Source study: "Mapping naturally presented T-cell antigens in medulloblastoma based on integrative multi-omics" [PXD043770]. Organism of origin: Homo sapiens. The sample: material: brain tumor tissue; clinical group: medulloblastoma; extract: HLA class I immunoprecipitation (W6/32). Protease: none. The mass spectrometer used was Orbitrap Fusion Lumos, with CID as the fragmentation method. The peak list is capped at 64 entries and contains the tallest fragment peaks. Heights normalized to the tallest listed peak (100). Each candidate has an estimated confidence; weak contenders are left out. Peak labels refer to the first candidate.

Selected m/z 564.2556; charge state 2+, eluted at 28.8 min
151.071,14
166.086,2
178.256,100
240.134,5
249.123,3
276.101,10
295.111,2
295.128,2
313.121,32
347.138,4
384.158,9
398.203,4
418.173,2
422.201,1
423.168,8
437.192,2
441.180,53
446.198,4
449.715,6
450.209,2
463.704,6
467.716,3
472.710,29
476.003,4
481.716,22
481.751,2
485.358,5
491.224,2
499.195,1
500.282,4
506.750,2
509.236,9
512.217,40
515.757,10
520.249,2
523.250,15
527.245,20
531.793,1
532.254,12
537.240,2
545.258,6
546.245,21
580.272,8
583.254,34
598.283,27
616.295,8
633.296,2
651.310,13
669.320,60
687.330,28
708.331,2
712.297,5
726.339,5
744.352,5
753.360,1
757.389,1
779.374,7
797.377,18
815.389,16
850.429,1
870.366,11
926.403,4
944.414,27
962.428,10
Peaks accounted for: y1+ at 166.086; b2-H2O+ at 240.134; y2-CH4SO+ at 249.123; int(GAM[+15.9949]) at 276.101; y2-H2O+ at 295.111; y2+ at 313.121; int(AGAM[+15.9949]) at 347.138; y3+ at 384.158; b4-H2O+ at 398.203; y4-H2O+ at 423.168; y4+ at 441.180; b10-H2O++ at 472.710; b10++ at 481.716; y10-NH3++ at 491.224; y5+ at 512.217; b5-H2O+ at 527.245; p-CH4SO++ at 532.254; b5+ at 545.258; y6+ at 583.254; b6-H2O+ at 598.283; b6+ at 616.295; b7-H2O+ at 669.320; b7+ at 687.330; y7+ at 712.297; b8-H2O+ at 726.339; b8+ at 744.352; b9-H2O+ at 797.377; b9+ at 815.389; y9+ at 870.366; b10-H2O+ at 944.414; b10+ at 962.428
Proposed sequence: EKGTEAAGAM[+15.9949]F
ID confidence: 99%
Molecular formula: C47H74N12O18S; Monoisotopic mass: 1126.4965 Da; Precursor error: +0.2 ppm; Protein: Alpha-1-antitrypsin (SERPINA1, P01009); Protein positions: 366-376; Measured neutral mass: 1126.497 Da